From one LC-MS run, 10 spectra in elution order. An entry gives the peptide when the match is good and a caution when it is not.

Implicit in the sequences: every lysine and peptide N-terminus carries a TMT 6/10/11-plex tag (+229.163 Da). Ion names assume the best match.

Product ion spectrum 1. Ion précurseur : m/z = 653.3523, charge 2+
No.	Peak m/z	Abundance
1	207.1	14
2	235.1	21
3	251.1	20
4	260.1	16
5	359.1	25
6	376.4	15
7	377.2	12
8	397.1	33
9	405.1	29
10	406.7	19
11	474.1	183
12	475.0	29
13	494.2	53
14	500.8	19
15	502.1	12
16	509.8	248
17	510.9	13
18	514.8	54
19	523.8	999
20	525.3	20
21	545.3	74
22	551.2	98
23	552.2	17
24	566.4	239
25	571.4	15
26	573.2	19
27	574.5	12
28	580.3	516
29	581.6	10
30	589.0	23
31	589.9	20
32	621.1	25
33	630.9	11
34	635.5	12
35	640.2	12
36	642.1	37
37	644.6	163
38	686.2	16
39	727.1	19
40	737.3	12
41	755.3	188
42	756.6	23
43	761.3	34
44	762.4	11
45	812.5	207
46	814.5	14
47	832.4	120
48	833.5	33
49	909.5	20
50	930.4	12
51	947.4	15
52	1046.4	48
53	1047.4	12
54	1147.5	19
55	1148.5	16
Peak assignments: y3 +HLQ = 397.1 | y4 +P = 494.2 | y5 +G = 551.2 | y7 +PI = 761.3 | y8 +A = 832.4 | b1 +E = 359.1 | b2 +D = 474.1 | b3 +A = 545.3 | b4 +P = 642.1 | b5 +I = 755.3 | b6 +G = 812.5 | b7 +P = 909.5 | b8 +H = 1046.4 | b8^2 = 523.8 | b9^2 +L = 580.3 | b2 iso1 = 475.0 | y5 iso1 = 552.2 | y7 iso1 = 762.4 | y8 iso1 = 833.5 | b8 iso1 = 1047.4
First choice: EDAPIGPHLQ
Estimated confidence: 99%
Theoretical neutral mass: 1304.6928 Da | Explained intensity: 69%

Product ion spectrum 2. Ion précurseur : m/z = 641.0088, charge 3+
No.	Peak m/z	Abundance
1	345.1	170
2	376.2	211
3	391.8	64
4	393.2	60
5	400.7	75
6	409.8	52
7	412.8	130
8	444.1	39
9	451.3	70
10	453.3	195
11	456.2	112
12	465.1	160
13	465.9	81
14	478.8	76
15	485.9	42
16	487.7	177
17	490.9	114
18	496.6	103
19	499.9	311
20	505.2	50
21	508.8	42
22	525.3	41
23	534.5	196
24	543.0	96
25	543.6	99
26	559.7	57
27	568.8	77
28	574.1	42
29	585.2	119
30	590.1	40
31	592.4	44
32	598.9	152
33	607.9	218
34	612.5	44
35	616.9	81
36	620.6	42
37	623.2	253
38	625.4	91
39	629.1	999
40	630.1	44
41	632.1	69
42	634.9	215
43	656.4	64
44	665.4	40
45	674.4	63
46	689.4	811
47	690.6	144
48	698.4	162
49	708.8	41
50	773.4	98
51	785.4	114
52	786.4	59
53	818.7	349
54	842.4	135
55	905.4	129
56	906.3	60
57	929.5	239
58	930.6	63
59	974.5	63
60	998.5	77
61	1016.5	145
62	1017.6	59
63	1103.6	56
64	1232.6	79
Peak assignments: y1 +K = 376.2 | y2 +E = 505.2 | y3 +S(-18.01) = 574.1 | y4 +D = 689.4 | y4^2 = 345.1 | y5^2 +E = 409.8 | y6 +S = 905.4 | y6^2 = 453.3 | y7^2 +S = 496.6 | y9^2 +GS = 568.8 | b3 +ILE = 585.2 | b4 +L = 698.4 | b5 +S = 785.4 | b6 +G = 842.4 | b7 +S = 929.5 | b7^2 = 465.1 | b8 +S = 1016.5 | b8^2 = 508.8 | b9 +S = 1103.6 | b10 +E = 1232.6 | b10^2 = 616.9 | b11^2 +D = 674.4 | b12^2 +S(-18.01) = 708.8 | b13^2 +E = 773.4 | y7-H2O^2 = 487.7 | y9-H2O^2 = 559.7 | b8-H2O = 998.5 | b8-H2O^2 = 499.9 | b10-H2O^2 = 607.9 | b11-H2O^2 = 665.4 | b2 or b7-H2O^2 = 456.2 | p-H2O^3 = 634.9 | b5 iso1 = 786.4 | y6 iso1 = 906.3 | b7 iso1 = 930.6 | b8 iso1 = 1017.6
First choice: ILELSGSSSEDS(-18.01)EK
Estimated confidence: 45%
Alternatives: ILELSGSSSED(-18.01)SEK (prob. 40%); ILELSGSSSEDSE(-18.01)K (prob. 5%)
Too few site-determining ions to place the modification firmly.

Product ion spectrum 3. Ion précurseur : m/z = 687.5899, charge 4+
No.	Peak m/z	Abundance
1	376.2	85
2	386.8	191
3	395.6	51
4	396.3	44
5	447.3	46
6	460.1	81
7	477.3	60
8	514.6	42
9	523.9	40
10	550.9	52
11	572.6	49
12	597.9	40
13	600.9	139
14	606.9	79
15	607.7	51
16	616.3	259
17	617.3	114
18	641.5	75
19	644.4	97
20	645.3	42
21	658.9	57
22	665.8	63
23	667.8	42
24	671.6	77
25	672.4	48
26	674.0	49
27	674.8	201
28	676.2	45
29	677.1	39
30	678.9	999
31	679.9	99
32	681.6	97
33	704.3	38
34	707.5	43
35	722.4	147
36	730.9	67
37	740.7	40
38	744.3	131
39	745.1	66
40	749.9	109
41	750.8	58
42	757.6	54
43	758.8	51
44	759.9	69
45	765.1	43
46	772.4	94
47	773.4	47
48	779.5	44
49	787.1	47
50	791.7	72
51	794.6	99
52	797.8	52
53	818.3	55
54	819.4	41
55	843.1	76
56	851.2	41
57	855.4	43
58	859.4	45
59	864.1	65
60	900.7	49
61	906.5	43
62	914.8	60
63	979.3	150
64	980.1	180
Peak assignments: y1 +K = 376.2 | y2 +T = 477.3 | y9^2 = 600.9 | y10^2 +S = 644.4 | y13^2 +AQT = 794.6 | b4 = 704.3 | b5 +N = 818.3 | b9^2 = 616.3 | b16^2 = 979.3 | y5-H2O = 772.4 | y12-H2O^2 = 749.9 | y5-H2O iso1 = 773.4
First choice: VEMDNLDNAQTSGIE(-18.01)EPSETK
Estimated confidence: 40%
Alternatives: VEMDNLDNAQTS(-18.01)GIEEPSETK (prob. 15%); VEMDNLDNAQTSGIEEPS(-18.01)ETK (prob. 10%); VEMDNLDNAQTSGIEE(-18.01)PSETK (prob. 10%)
Too few site-determining ions to place the modification firmly.

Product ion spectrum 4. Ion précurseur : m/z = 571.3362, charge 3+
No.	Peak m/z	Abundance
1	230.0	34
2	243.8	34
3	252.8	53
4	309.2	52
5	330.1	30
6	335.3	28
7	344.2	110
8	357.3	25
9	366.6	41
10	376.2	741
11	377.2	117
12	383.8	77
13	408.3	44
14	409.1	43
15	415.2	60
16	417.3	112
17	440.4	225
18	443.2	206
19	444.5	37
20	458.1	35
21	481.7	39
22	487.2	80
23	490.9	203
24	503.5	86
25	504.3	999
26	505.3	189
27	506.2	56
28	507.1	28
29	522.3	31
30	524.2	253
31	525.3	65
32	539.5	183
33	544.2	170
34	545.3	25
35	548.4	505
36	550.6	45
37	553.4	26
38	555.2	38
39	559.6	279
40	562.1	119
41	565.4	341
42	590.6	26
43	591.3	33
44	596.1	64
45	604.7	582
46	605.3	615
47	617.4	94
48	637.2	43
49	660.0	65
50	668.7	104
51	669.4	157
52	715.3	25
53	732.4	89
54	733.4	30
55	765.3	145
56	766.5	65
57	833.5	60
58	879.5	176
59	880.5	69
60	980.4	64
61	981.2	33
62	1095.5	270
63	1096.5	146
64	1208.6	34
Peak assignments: y1 +K = 376.2 | y2 +Q = 504.3 | y2^2 = 252.8 | y3 +L = 617.4 | y3^2 = 309.2 | y4 +D = 732.4 | y5 +T = 833.5 | y5^2 = 417.3 | y7^2 +PL = 522.3 | b1 +N = 344.2 | b2 +V = 443.2 | b4 +EP = 669.4 | b5^2 +P = 383.8 | b6 +L = 879.5 | b6^2 = 440.4 | b7 +T = 980.4 | b7^2 = 490.9 | b8 +D = 1095.5 | b8^2 = 548.4 | b9 +L = 1208.6 | b9^2 = 605.3 | b10^2 +Q = 668.7 | y2-NH3 = 487.2 | b3-NH3 = 555.2 | b7-H2O^2 = 481.7 | b8-H2O^2 = 539.5 | a2 = 415.2 | a3 = 544.2 | p-H2O^3 = 565.4 | y1 iso1 = 377.2 | y2 iso1 = 505.3 | y4 iso1 = 733.4 | b6 iso1 = 880.5 | b7 iso1 = 981.2 | b8 iso1 = 1096.5
First choice: NVEPPLTDLQK
Estimated confidence: 99%
Theoretical neutral mass: 1710.9922 Da | Explained intensity: 73%

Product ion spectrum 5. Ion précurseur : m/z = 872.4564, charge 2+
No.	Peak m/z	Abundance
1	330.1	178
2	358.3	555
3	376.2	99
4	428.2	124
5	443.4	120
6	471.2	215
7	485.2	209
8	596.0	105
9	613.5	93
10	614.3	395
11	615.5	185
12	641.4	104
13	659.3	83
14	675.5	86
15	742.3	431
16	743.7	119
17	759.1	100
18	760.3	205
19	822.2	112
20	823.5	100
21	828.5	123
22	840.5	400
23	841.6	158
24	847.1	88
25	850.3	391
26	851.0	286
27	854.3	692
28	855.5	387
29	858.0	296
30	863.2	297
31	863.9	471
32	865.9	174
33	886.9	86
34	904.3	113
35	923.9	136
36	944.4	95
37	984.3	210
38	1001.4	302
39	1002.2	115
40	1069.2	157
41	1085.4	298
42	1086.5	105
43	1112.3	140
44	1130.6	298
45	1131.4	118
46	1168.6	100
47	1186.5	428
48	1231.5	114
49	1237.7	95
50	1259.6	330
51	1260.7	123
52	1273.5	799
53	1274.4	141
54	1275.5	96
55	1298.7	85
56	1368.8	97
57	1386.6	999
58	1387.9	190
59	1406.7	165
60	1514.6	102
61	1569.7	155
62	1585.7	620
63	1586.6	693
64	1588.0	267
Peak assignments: y3 +FYR = 485.2 | y4 +E = 614.3 | y7 +IQE = 984.3 | y8 +T = 1085.4 | y9 +T = 1186.5 | y10 +S = 1273.5 | y11 +L = 1386.6 | b1 +Q = 358.3 | b2 +L = 471.2 | b4 +ST = 659.3 | b5 +T = 760.3 | b7 +IQ = 1001.4 | b8 +E = 1130.6 | b9 +E = 1259.6 | b10 +F = 1406.7 | b11 +Y = 1569.7 | y6-NH3 = 854.3 | b5-H2O = 742.3 | a1 = 330.1 | a2 = 443.4 | p-H2O^2 = 863.2 | y6-NH3 iso1 = 855.5 | y8 iso1 = 1086.5 | b9 iso1 = 1260.7 | y10 iso1 = 1274.4
First choice: QLSTTIQEEFYR
Estimated confidence: 99%
Theoretical neutral mass: 1742.9042 Da | Explained intensity: 54%

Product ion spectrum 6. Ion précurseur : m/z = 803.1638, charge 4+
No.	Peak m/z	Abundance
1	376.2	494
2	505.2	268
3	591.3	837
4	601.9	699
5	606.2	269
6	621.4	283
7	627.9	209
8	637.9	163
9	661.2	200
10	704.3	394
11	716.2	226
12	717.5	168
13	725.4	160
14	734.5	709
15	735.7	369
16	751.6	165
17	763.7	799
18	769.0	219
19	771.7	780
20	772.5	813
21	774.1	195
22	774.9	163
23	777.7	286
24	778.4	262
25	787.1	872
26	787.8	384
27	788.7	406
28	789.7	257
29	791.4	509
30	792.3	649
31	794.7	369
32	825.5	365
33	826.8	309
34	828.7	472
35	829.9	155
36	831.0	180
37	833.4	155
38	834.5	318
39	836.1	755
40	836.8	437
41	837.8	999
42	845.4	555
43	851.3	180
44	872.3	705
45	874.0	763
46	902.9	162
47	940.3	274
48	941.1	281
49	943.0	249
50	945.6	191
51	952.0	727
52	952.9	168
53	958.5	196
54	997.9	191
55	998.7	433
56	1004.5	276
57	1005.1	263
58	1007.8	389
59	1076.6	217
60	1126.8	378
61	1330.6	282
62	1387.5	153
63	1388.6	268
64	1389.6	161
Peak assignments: no assignments
First choice: no peptide assigned

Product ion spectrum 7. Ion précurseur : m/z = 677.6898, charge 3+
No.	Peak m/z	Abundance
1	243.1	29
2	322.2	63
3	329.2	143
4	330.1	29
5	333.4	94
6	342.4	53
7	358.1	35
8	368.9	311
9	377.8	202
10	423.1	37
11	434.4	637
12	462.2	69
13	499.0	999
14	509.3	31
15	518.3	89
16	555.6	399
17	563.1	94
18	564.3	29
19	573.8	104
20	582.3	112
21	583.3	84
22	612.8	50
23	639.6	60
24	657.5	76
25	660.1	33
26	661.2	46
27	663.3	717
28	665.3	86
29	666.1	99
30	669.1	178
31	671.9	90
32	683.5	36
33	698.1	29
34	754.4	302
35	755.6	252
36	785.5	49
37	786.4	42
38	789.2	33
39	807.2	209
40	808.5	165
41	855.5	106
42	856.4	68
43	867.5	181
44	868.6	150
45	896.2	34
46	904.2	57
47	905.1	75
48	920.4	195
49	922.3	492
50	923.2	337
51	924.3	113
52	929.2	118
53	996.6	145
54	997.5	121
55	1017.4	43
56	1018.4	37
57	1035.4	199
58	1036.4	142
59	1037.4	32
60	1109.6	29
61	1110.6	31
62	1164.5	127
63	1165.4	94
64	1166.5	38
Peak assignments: y2 +FR = 322.2 | y4 +GT(-18.01) = 462.2 | y5 +T = 563.1 | y7 +ED = 807.2 | y8 +D = 922.3 | y9 +L = 1035.4 | y9^2 = 518.3 | y10 +E = 1164.5 | b1 +V = 329.2 | b4 +PGV = 582.3 | b5 +T = 683.5 | b6 +A = 754.4 | b6^2 = 377.8 | b7 +I = 867.5 | b7^2 = 434.4 | b8 +E = 996.6 | b8^2 = 499.0 | b9 +L = 1109.6 | b9^2 = 555.6 | b10^2 +D = 612.8 | b13^2 +EDT = 785.5 | b15^2 +GT(-18.01) = 855.5 | b16^2 +F = 929.2 | y6-NH3 = 661.2 | y9-H2O = 1017.4 | y9-H2O^2 = 509.3 | y10-H2O^2 = 573.8 | b5-H2O = 665.3 | b16-H2O^2 or b16-NH3^2 = 920.4 | p-H2O^3 = 671.9 | y8 iso1 = 923.2 | y9 iso1 = 1036.4 | y10 iso1 = 1165.4
First choice: VPGVTAIELDEDTGT(-18.01)FR
Estimated confidence: 75%
Alternatives: VPGVTAIELDEDT(-18.01)GTFR (prob. 5%)
Too few site-determining ions to place the modification firmly.

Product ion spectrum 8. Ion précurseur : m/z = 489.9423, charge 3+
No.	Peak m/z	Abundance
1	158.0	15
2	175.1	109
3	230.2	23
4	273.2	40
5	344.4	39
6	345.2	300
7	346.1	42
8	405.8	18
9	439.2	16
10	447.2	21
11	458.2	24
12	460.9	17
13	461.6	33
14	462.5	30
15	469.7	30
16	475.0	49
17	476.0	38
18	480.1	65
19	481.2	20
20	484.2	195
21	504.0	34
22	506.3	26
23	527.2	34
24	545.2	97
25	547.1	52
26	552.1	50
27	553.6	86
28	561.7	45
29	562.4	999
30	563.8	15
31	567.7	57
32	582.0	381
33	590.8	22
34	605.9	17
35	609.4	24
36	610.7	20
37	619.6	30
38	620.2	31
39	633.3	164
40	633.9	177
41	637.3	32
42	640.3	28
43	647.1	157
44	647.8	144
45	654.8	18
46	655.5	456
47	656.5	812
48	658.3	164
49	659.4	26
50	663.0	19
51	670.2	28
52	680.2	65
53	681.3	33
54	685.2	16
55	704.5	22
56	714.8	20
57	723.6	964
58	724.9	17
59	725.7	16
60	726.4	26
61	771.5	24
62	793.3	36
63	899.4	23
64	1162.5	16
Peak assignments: no assignments
First choice: no peptide assigned

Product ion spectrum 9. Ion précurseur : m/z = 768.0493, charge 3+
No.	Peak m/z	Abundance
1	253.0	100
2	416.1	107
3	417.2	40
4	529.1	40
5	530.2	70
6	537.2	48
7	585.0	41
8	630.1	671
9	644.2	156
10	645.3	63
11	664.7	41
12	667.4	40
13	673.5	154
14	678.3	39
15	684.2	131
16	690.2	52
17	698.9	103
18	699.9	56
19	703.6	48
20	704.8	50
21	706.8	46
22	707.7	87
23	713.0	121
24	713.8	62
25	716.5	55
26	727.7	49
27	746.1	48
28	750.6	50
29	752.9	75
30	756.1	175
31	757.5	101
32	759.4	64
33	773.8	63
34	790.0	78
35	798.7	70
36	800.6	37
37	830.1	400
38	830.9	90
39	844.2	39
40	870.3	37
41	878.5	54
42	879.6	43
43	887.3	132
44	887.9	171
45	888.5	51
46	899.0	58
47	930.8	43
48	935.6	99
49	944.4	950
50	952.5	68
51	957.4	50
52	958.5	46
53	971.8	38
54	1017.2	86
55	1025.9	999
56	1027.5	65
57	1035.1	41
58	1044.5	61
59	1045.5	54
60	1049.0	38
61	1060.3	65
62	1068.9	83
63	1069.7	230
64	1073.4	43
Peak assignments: y2 +SF = 253.0 | y3 +Y = 416.1 | y4 +I = 529.1 | y5 +D = 644.2 | y6 +L = 757.5 | y8 +SL = 957.4 | y9 +S = 1044.5 | b4 = 530.2 | b6 +TQ = 759.4 | b9 +QDA = 1073.4 | b11^2 +NA = 630.1 | b12^2 +S = 673.5 | b15^2 +SLL = 830.1 | b16^2 +D = 887.9 | b17^2 +I = 944.4 | b18^2 +Y = 1025.9 | b19^2 +S = 1068.9 | b13-H2O^2 = 707.7 | y3 iso1 = 417.2 | y5 iso1 = 645.3
First choice: ATGATQQDANASSLLDIYSF
Estimated confidence: 90%
Theoretical neutral mass: 2301.1328 Da | Explained intensity: 60%

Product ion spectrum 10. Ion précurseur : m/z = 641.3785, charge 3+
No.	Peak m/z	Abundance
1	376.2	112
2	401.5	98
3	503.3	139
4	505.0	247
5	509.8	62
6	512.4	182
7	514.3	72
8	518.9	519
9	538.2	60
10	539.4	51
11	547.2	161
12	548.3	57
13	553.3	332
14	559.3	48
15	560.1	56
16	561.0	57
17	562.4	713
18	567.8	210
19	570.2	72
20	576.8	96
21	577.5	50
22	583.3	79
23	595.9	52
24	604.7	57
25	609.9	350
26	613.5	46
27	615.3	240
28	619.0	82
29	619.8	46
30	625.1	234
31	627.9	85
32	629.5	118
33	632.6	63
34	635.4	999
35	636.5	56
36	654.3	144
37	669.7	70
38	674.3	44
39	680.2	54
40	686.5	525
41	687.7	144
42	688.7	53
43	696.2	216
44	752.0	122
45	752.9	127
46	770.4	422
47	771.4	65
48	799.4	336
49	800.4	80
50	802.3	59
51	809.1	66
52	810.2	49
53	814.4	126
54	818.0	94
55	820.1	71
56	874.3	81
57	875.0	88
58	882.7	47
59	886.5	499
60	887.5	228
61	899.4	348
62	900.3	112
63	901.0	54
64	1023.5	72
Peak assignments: y4 = 514.3 | y5 +T = 615.3 | y6 +A = 686.5 | y7 +I = 799.4 | y8 +S = 886.5 | y9 +H = 1023.5 | y9^2 = 512.4 | y10^2 +E = 576.8 | b3 +LLN = 570.2 | b5 +AE = 770.4 | b6 +E = 899.4 | b7^2 +H = 518.9 | b8^2 +S = 562.4 | b9^2 +I = 619.0 | b10^2 +A = 654.3 | b13^2 +TLL = 818.0 | y9-H2O^2 = 503.3 | y10-H2O^2 = 567.8 | b9-H2O^2 = 609.9 | b3-NH3 or b8-H2O^2 = 553.3 | b12-NH3^2 or b12-H2O^2 = 752.9 | p-H2O^3 = 635.4 | b5 iso1 = 771.4 | y7 iso1 = 800.4 | y8 iso1 = 887.5 | b6 iso1 = 900.3
First choice: LLNAEEHSIATLLLR
Estimated confidence: 99%
Theoretical neutral mass: 1921.1200 Da | Explained intensity: 69%

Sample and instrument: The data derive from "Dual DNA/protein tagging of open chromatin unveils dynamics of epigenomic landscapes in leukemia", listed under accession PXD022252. The analysed material came from Homo sapiens. The sample: material: nuclear lysate; extract: streptavidin enrichment of biotin-tagged chromatin proteins. The protein sample was treated with trypsin for digestion. Peptides were fragmented with CID and the spectra were recorded on LTQ Orbitrap. Fragment m/z values are accurate only to about 0.5.